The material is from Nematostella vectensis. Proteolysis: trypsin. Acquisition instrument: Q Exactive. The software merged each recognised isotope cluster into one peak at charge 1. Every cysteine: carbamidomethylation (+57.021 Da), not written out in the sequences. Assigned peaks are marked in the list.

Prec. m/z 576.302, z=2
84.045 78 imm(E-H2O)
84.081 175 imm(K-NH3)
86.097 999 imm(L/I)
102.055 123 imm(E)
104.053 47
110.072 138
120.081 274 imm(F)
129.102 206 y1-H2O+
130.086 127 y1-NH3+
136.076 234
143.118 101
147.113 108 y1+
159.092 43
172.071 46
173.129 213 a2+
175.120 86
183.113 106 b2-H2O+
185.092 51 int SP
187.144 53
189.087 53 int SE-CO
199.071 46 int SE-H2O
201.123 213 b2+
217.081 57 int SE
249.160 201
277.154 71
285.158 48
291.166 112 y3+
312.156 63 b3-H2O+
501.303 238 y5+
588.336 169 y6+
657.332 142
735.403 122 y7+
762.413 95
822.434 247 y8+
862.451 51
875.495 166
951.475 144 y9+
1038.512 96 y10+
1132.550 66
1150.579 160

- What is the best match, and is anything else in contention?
  LSESFSPLSGK (prob. 0.99)

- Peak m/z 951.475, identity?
  m/z 951.475 corresponds to y9+, i.e. the last 9 residues (ESFSPLSGK), charge 1+.

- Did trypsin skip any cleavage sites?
  There are none.